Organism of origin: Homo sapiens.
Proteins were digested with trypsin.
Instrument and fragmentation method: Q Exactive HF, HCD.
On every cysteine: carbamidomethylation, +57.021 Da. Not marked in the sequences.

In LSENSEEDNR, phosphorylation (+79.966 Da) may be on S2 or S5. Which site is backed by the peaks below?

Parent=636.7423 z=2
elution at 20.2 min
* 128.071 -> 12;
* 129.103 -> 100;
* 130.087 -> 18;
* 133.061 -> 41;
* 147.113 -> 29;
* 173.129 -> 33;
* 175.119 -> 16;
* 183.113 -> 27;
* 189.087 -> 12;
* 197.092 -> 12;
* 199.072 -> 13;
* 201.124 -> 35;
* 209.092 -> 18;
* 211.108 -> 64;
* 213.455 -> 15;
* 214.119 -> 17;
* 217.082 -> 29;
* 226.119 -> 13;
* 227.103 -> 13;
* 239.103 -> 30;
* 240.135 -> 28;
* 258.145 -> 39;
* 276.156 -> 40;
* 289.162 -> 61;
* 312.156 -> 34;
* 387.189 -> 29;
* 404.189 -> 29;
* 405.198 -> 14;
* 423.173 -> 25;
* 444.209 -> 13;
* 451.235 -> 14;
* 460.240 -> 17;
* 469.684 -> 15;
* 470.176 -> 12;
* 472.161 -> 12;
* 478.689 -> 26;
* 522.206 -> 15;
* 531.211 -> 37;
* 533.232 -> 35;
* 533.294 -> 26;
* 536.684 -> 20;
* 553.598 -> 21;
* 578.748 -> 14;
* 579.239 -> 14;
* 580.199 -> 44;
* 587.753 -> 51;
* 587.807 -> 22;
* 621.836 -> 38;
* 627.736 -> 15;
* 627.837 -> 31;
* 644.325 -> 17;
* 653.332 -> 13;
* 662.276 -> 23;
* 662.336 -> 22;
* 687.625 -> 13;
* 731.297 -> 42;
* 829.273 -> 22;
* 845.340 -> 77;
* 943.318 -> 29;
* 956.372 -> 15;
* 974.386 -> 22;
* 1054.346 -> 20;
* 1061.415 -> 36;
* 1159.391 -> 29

Take b2 at 201.124, y6 at 829.273 and y7 at 943.318: this evidence fits S5 and not S2. So it is S5: LSENS[Phospho]EEDNR.

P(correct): 99%
Fragment annotation:
845.340: y7-H3PO4
289.162: y2
587.753: parent-H3PO4 2+
580.199: y9 2+
731.297: y6-H3PO4
531.211: y9-H3PO4 2+
1061.415: y9-H3PO4
533.232: y4
201.124: b2
312.156: b3-H2O
173.129: a2
1159.391: y9
943.318: y7
217.082: internal SE
404.189: y3
183.113: b2-H2O
423.173: y7-H3PO4 2+
662.276: y5
974.386: y8-H3PO4
829.273: y6
1054.346: y8-H2O
536.684: y8 2+
175.119: y1
627.736: parent-H2O 2+
199.072: internal SE-H2O
444.209: b4
472.161: y7 2+
189.087: internal SE-CO